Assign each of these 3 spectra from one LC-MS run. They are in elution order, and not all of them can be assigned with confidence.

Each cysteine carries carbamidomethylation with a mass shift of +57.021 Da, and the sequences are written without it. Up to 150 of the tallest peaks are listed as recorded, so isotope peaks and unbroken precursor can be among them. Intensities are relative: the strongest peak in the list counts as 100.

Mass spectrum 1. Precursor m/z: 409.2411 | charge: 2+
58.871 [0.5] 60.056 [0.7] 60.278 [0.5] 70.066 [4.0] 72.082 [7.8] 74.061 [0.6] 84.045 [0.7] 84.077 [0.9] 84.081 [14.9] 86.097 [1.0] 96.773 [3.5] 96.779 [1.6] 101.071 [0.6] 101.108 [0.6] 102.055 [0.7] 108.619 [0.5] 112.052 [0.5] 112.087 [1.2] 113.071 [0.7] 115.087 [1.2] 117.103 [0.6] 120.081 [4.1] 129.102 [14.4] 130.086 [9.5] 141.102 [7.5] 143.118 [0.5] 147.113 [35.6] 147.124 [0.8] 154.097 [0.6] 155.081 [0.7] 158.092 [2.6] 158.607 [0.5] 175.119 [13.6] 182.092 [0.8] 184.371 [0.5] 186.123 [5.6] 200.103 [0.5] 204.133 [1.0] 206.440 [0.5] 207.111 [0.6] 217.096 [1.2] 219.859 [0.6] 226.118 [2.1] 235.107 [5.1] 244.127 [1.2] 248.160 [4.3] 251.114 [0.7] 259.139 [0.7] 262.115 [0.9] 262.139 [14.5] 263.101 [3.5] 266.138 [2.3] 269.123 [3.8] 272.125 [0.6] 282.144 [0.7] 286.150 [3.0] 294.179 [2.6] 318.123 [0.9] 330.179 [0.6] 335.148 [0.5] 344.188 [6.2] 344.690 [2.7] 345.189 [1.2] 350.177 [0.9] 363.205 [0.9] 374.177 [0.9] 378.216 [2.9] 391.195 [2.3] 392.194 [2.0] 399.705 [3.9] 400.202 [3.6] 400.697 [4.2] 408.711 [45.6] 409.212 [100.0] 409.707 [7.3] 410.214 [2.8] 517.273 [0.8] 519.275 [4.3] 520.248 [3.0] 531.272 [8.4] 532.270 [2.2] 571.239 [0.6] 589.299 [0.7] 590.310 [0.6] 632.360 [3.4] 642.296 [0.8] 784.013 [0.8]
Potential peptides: no confident match

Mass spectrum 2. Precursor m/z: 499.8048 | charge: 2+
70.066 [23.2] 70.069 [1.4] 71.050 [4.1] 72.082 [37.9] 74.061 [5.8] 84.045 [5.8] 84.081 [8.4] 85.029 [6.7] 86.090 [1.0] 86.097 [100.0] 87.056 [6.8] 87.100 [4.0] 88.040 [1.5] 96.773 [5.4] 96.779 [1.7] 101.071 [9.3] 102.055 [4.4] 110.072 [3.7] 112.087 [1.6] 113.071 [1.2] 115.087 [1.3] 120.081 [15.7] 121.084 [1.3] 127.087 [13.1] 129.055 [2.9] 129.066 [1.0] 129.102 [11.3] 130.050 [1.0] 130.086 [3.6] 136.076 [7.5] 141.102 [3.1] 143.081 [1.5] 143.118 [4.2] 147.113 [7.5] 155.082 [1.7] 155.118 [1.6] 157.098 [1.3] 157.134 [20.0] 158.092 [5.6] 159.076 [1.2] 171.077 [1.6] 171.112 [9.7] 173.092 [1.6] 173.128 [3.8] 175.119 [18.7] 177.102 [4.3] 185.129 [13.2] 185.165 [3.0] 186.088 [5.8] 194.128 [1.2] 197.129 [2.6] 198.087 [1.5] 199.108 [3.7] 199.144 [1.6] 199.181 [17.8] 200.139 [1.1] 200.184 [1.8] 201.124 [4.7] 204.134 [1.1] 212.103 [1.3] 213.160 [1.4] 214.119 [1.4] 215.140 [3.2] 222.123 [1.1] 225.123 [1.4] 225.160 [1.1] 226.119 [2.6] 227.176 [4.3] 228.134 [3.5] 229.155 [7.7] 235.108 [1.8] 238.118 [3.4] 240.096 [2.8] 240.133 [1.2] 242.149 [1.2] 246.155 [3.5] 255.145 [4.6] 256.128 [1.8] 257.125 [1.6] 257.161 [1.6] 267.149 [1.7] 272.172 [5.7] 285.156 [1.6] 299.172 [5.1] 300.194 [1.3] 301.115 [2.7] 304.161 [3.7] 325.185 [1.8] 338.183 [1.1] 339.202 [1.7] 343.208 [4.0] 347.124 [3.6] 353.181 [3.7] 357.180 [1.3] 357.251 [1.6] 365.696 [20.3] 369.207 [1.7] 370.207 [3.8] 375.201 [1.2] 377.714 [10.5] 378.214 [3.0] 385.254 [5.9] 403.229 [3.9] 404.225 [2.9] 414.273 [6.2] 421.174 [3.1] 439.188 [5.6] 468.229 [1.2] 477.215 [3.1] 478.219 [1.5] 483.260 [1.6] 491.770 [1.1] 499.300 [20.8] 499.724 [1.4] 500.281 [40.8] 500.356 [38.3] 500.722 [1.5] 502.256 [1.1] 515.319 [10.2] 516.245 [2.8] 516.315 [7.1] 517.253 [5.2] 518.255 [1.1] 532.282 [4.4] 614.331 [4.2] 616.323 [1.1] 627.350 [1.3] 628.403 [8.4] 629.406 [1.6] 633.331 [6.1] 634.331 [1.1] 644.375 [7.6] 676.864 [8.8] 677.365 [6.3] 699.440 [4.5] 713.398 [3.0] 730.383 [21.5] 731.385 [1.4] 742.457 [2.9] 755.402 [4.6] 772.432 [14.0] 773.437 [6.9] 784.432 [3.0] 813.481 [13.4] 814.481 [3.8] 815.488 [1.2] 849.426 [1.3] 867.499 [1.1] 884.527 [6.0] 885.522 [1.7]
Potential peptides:
1) LIQQLVER | fairly confident
Precursor error: +3.0 ppm | Share of listed intensity explained: 32%
Ion assignments: 72.082 imm. V, 84.045 imm. E-H2O, 86.097 imm. L/I, 87.100 imm. L/I M+1, 101.071 imm. Q, 102.055 imm. E, 112.087 imm. R-NH3, 158.092 y1-NH3+, 175.119 y1+, 199.181 a2+, 200.184 a2+ M+1, 227.176 b2+, 304.161 y2+, 370.207 int IQQ, 377.714 y6-H2O++, 378.214 y6-H2O++ M+1, 403.229 y3+, 516.315 y4+, 627.350 y5-NH3+, 644.375 y5+, 755.402 y6-NH3+, 772.432 y6+, 773.437 y6+ M+1, 867.499 y7-H2O+

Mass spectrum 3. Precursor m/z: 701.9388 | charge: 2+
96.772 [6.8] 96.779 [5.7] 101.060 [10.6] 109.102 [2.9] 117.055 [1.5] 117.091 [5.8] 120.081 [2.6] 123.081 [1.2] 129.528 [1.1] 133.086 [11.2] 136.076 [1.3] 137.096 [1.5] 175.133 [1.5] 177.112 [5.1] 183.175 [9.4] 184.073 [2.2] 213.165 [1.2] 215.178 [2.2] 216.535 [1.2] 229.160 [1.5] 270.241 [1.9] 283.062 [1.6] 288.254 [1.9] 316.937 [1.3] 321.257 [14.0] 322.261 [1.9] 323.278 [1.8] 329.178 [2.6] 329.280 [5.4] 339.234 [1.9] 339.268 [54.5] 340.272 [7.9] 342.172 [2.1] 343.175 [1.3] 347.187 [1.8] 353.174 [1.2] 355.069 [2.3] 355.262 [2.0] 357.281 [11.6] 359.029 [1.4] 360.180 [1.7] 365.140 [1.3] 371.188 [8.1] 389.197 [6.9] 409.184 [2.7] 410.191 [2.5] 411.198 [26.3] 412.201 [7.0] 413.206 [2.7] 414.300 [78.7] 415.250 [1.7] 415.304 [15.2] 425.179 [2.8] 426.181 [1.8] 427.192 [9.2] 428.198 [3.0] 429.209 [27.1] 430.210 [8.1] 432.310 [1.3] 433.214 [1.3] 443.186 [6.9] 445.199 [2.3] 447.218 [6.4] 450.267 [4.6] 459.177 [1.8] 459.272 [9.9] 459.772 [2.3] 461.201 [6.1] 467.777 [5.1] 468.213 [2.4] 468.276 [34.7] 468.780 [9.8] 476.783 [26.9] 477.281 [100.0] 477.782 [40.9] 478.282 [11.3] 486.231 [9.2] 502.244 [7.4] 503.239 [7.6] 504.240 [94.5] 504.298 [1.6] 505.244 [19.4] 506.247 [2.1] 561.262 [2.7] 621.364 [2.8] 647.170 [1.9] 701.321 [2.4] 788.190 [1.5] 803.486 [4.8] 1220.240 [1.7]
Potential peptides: unassigned

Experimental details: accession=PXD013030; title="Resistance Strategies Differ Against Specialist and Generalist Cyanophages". The sample: organism: Synechococcus; treatment: cyanophage infection. Protease used: trypsin. Acquisition: HCD on Q Exactive.